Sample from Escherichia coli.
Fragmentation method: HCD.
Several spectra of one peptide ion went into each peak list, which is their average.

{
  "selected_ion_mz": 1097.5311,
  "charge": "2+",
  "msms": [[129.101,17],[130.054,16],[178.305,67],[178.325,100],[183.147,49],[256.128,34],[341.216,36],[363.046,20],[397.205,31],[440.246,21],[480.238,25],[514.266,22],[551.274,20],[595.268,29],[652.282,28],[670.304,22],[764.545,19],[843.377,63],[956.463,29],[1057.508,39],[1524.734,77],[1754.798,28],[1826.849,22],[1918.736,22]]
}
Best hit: TGPLADDPIQETITFDDFAK, 0.90
Formula: C98H148N22O35 | Bond coverage: 8 of 19 | Protein: Methionine--tRNA ligase (metG, P00959) | Order not fixed by the main ion series: T1-P3, L4-A5, P8-E11, T14-F15, D17-K20
Fragment assignments:
  129.101 y_1-H2O
  256.128 b_3
  397.205 int. PLAD
  440.246 b_5
  480.238 y_4
  595.268 y_5
  652.282 b_7-H2O
  670.304 b_7
  843.377 y_7
  956.463 y_8
  1057.508 y_9
  1524.734 y_13
  1754.798 y_15